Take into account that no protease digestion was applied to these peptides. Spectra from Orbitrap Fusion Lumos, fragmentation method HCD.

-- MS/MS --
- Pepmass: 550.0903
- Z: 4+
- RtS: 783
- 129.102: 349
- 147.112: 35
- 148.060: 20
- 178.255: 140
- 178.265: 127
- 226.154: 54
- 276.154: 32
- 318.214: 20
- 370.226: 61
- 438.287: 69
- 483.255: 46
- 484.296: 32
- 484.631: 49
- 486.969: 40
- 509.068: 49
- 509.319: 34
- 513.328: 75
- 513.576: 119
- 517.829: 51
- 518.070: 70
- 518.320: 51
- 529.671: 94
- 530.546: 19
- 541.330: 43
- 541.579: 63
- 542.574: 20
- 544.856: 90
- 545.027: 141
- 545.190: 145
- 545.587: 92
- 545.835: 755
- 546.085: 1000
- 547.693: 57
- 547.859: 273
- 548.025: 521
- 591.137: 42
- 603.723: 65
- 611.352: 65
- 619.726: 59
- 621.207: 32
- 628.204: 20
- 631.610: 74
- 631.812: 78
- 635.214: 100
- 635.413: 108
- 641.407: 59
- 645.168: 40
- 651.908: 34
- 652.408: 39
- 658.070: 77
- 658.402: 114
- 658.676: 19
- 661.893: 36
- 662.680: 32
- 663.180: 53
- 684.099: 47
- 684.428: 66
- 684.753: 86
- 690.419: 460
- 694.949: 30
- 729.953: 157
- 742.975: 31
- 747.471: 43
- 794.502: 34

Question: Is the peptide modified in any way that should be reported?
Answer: No reportable modification.

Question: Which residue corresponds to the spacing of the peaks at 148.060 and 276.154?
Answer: Taking the difference yields 128.094, in agreement with lysine (K), residue mass 128.095.

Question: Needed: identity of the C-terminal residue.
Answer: Glutamate, symbol E.

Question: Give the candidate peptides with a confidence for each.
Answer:
#1 KPDAAKKGVVKAEKSKKKKE (almost certain)

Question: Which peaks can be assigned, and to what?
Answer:
148.060 → y1
276.154 → y2
747.471 → y6
438.287 → y7++
651.908 → y11++
729.953 → y13++
486.969 → y13+++
529.671 → y14+++
619.726 → y17+++
658.070 → y18+++
690.419 → y19+++
226.154 → b2
483.255 → b5
611.352 → b6
370.226 → b7++
661.893 → b13++
484.296 → b14+++
641.407 → b18+++
684.099 → b19+++
545.587 → precursor-H2O++++
545.835 → precursor-NH3++++
484.631 → b14+++ M+1
546.085 → precursor-NH3++++ M+1
652.408 → y11++ M+1
658.402 → y18+++ M+1
684.428 → b19+++ M+1

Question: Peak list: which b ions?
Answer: b2, b5, b6, b7, b13, b14, b18 and b19.

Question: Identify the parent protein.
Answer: High mobility group protein B1 (HMGB1, P09429), residues 167 to 186.